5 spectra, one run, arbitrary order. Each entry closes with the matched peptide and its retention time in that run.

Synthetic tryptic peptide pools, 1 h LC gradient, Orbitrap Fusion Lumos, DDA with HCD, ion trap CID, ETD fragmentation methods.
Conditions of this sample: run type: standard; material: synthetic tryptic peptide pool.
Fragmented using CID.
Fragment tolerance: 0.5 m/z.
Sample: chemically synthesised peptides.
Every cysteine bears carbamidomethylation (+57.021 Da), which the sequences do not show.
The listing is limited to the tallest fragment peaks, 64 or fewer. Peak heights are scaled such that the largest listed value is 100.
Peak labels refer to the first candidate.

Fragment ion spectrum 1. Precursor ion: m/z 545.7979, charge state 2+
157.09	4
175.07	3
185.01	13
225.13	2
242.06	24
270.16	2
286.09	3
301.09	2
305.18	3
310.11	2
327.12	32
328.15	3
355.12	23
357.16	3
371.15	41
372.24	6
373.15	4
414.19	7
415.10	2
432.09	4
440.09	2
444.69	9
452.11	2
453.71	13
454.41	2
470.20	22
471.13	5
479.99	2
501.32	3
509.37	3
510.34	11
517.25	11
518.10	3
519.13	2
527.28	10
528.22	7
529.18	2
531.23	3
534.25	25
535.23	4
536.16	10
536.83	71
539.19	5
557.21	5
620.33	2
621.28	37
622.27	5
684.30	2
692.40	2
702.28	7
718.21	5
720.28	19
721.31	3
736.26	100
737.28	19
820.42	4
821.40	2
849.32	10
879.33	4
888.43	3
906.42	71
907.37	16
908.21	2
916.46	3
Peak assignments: y1 +R (175.07) | y3 +PV (371.15) | y4 +Y (534.25) | y5 +S (621.28) | y6 +D (736.26) | y7 +L (849.32) | y8 +G (906.42) | y8²⁺ (453.71) | y9²⁺ +L (510.34) | b2 +AL (185.01) | b3 +G (242.06) | b4 +L (355.12) | b5 +D (470.20) | b6 +S (557.21) | b7 +Y (720.28) | b9 +PV (916.46) | y4-NH3 (517.25) | y6-H2O (718.21) | y8-H2O²⁺ (444.69) | b5-H2O (452.11) | b6-H2O (539.19) | b7-H2O (702.28) | a4 (327.12) | p-H2O²⁺ (536.83) | y3 M+1 (372.24) | b5 M+1 (471.13) | y4-NH3 M+1 (518.10) | y4 M+1 (535.23) | y5 M+1 (622.27) | b7 M+1 (721.31) | y6 M+1 (737.28) | y8 M+1 (907.37)
Possible peptides:
- ALGLDSYPVR: very strong
Eluted at 34.3 min

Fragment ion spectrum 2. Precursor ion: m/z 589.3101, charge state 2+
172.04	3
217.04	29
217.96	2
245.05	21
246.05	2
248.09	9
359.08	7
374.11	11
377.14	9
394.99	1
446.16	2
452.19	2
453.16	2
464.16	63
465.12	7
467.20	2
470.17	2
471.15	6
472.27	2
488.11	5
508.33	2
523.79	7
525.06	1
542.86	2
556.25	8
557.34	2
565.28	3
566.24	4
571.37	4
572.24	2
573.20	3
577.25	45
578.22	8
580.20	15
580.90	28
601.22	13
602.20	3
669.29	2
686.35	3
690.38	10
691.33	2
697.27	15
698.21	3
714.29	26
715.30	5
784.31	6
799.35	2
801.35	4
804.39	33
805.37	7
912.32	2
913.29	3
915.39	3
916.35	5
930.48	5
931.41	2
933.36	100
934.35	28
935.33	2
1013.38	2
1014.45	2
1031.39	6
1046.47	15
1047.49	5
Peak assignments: y2 +TK (248.09) | y3 +E (377.14) | y4 +S (464.16) | y5 +L (577.25) | y6 +L (690.38) | y7 +N (804.39) | y8 +E (933.36) | y8²⁺ (467.20) | y9 +L (1046.47) | y9²⁺ (523.79) | b2 +ML (245.05) | b3 +E (374.11) | b4 +N (488.11) | b5 +L (601.22) | b6 +L (714.29) | b7 +S (801.35) | b8 +E (930.48) | b9 +T (1031.39) | y3-H2O (359.08) | y8-H2O (915.39) | y8-NH3 (916.35) | b4-H2O (470.17) | b4-NH3 (471.15) | b6-NH3 (697.27) | b7-NH3 (784.31) | b8-H2O (912.32) | b8-NH3 (913.29) | b9-H2O (1013.38) | a2 (217.04) | a5 (573.20) | a6 (686.35) | p-H2O²⁺ (580.20) | y4 M+1 (465.12) | b4-NH3 M+1 (472.27) | y5 M+1 (578.22) | b5 M+1 (602.20) | y6 M+1 (691.33) | b6-NH3 M+1 (698.21) | b6 M+1 (715.30) | y7 M+1 (805.37) | b8 M+1 (931.41) | y8 M+1 (934.35) | y9 M+1 (1047.49)
Possible peptides:
- MLENLLSETK: very strong
Eluted at 38.5 min

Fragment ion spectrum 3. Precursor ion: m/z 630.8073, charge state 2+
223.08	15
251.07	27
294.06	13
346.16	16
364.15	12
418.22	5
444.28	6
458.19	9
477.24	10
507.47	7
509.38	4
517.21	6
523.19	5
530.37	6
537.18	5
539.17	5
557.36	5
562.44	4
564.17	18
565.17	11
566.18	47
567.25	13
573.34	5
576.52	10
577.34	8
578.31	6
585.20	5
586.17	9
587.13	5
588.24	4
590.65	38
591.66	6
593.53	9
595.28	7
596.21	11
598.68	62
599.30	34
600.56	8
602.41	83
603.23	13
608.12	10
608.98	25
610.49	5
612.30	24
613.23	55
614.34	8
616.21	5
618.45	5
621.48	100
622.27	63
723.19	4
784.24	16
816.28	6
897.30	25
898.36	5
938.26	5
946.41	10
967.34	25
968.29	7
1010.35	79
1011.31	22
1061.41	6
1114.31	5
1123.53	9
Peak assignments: y2 +M[+15.9949]K (294.06) | y4 +ND (523.19) | y6 +TC (784.24) | y7 +I (897.30) | y8 +I (1010.35) | y9 +I (1123.53) | y9²⁺ (562.44) | b2 +HI (251.07) | b3 +I (364.15) | b4 +I (477.24) | b5 +T (578.31) | b8 +CND (967.34) | b9 +M[+15.9949] (1114.31) | b3-H2O (346.16) | a2 (223.08) | p-H2O²⁺ (621.48) | y7 M+1 (898.36) | b8 M+1 (968.29) | y8 M+1 (1011.31)
Possible peptides:
- HIIITCNDM[+15.9949]K: very strong
Eluted at 18.9 min

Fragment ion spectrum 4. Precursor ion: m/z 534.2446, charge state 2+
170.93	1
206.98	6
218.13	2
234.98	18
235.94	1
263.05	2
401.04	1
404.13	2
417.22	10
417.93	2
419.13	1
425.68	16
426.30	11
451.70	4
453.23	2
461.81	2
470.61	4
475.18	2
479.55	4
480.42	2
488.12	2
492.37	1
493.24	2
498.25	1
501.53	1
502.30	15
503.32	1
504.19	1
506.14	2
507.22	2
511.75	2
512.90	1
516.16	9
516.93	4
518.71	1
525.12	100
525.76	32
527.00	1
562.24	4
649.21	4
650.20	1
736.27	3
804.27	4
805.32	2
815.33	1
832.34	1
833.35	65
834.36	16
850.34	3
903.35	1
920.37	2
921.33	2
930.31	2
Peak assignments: y2 +AK (218.13) | y5 +SAW (562.24) | y6 +S (649.21) | y7 +S (736.27) | y8 +P (833.35) | y8²⁺ (417.22) | b2 +M[+15.9949]S (234.98) | b5 +PSS (506.14) | b8 +SAW (850.34) | b9 +A (921.33) | y9-H2O²⁺ (451.70) | a2 (206.98) | p-H2O²⁺ (525.12) | y6 M+1 (650.20) | y8 M+1 (834.36)
Possible peptides:
- M[+15.9949]SPSSSAWAK: very strong
Eluted at 18.2 min

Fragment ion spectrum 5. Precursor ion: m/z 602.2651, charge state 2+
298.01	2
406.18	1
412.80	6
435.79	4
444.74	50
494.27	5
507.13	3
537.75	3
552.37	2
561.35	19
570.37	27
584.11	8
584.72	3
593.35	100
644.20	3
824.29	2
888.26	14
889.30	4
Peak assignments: y3 +CAR (406.18) | y4 +T (507.13) | y5 +H (644.20) | y7 +PM[+15.9949] (888.26) | y7²⁺ (444.74) | y8²⁺ +V (494.27) | y9²⁺ +S (537.75) | y7-H2O²⁺ (435.79) | b3-H2O (298.01) | p-H2O²⁺ (593.35) | y7 M+1 (889.30)
Possible peptides:
- ESVPM[+15.9949]HTCAR: very strong
Eluted at 10.8 min